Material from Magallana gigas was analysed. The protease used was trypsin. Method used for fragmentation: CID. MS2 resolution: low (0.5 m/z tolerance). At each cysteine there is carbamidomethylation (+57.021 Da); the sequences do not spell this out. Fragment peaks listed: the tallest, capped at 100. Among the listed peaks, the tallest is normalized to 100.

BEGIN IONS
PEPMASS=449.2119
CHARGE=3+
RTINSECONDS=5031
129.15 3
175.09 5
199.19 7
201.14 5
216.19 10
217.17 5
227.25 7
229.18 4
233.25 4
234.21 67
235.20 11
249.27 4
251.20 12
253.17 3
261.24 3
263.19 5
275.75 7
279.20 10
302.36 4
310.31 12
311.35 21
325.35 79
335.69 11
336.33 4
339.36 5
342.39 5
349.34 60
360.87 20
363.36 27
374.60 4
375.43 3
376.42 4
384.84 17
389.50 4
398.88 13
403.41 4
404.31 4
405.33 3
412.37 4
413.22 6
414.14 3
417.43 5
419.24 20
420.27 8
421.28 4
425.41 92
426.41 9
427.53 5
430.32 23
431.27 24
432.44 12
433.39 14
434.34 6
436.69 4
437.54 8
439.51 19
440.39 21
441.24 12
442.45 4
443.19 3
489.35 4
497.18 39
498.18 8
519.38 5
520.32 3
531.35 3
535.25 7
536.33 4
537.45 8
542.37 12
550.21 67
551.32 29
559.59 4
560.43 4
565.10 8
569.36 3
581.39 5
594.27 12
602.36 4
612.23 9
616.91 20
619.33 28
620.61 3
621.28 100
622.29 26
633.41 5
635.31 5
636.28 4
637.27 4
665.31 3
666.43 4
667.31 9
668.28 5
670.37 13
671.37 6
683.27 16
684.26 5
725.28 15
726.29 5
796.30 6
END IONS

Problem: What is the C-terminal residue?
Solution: F, phenylalanine.

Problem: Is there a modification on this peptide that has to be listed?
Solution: No.

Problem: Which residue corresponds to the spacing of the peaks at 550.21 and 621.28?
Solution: Gap: 71.07 | Match: alanine (A) | Residue mass: 71.04

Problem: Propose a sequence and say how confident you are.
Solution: IMHDPMAMRPF
Confidence: firm, 99%

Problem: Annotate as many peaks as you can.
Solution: y2 (263.19), y3 (419.24), y4 (550.21), y5 (621.28), y5++ (311.35), y7++ (425.41), y10++ (616.91), b4 (497.18), b5 (594.27), b6 (725.28), b6++ (363.36), b7 (796.30), b7++ (398.88), b9++ or y9-H2O++ (542.37), y3 isotope (420.27), b4 isotope (498.18), y5 isotope (622.29), b6 isotope (726.29)

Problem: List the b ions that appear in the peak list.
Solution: b4, b5, b6 and b7.

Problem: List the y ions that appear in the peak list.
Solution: y2, y3, y4, y5, y7 and y10.